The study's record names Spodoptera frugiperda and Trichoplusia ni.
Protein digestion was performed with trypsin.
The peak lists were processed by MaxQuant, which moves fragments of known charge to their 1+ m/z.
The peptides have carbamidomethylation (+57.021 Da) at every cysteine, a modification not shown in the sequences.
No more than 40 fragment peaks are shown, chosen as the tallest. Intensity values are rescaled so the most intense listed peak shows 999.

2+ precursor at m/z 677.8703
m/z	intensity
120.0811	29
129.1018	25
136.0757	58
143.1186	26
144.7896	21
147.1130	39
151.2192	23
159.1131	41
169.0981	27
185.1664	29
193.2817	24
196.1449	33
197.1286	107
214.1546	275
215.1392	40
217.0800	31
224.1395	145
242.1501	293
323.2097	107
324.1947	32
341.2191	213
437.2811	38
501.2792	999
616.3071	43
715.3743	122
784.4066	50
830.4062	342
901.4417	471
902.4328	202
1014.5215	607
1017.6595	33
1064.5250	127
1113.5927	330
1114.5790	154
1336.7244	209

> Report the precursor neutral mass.
1353.726 Da, where the mass equals 2 times (m/z − 1.00728).

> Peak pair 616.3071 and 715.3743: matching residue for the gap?
Observed difference: 99.0672. Matching residue: valine (V). Residue mass: 99.0684.

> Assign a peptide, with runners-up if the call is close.
#1 QLVIADVDPATGR, probability 0.99

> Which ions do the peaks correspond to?
501.2792 -> y5+; 1014.5215 -> y10+; 901.4417 -> y9+; 830.4062 -> y8+; 1113.5927 -> y11+; 242.1501 -> b2+; 214.1546 -> a2+; 341.2191 -> b3+; 224.1395 -> b2-H2O+; 715.3743 -> y7+; 323.2097 -> b3-H2O+; 616.3071 -> y6+; 437.2811 -> b4-NH3+; 324.1947 -> b3-NH3+; 169.0981 -> int(PA)

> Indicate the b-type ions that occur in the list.
b2 and b3.

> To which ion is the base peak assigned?
m/z 501.2792 = y5+; the last 5 residues (PATGR), charge 1+.

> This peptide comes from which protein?
Small ribosomal subunit protein eS21 (RpS21, Q962Q8, Spodoptera frugiperda), residues 33 to 45; it is shared, with other genes numbering 2.

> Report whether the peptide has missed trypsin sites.
None were missed.